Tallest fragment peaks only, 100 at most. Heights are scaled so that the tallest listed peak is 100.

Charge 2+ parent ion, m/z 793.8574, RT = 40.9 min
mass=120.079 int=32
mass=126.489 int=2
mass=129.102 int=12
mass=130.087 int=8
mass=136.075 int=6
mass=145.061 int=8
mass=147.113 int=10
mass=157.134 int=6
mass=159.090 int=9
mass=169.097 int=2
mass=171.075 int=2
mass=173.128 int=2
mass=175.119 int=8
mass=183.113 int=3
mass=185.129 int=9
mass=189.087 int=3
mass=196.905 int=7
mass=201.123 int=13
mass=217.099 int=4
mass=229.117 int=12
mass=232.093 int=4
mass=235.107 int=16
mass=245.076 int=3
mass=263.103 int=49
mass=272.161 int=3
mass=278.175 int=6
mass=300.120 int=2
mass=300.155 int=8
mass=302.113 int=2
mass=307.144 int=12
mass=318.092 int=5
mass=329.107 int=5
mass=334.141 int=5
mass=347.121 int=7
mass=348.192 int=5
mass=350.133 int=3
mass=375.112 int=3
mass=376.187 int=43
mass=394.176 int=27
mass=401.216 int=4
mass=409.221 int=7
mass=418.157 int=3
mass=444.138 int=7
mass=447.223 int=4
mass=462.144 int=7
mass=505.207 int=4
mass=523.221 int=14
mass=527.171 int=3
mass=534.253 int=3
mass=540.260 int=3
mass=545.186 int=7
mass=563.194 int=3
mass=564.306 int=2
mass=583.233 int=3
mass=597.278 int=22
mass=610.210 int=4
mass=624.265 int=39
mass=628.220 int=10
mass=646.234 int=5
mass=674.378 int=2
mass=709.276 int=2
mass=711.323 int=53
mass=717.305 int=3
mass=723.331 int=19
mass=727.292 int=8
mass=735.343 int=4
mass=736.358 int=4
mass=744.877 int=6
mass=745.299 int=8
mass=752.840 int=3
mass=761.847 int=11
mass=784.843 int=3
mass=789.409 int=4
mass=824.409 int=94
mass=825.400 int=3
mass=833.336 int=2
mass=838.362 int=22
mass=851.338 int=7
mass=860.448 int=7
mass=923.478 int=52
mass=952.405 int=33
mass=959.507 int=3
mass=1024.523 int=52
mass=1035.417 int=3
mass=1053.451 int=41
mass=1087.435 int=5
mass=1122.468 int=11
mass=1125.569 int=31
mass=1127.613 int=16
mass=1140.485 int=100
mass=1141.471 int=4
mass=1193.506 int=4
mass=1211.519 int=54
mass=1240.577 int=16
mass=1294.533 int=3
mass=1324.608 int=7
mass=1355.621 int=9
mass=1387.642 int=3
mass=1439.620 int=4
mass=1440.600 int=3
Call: SGSDDTTVINGMYAR
ID confidence: 0.99
Formula: C64H103N19O26S
Theoretical neutral mass: 1585.7042 Da
Bonds covered: 12 of 14
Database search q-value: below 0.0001
Protein's organism: Sordaria macrospora
Measured neutral mass: 1585.700 Da
Residues whose order the peaks leave open: S1-G2, Y13-A14
Peaks accounted for:
175.119,y1
409.221,y3
540.260,y4
597.278,y5
711.323,y6
824.409,y7
923.478,y8
1024.523,y9
1125.569,y10
1355.621,y12
145.061,b2
232.093,b3
347.121,b4
462.144,b5
563.194,b6
329.107,b4-H2O
444.138,b5-H2O
545.186,b6-H2O
646.234,b7-H2O
745.299,b8-H2O
784.843,prec-H2O 2+
318.092,int(SDD)
375.112,int(GSDD)
136.075,imm Y

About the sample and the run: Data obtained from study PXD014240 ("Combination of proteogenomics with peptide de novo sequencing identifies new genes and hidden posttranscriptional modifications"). The sample analysed here came from Sordaria macrospora. Experimental condition: strain: R19027 (wild type); genotype: wild type; genome: PRJNA391581; material: mycelium; time: 7 days; medium: BMM liquid medium; method: trypsin digestion, pH 8. For digestion, trypsin was used.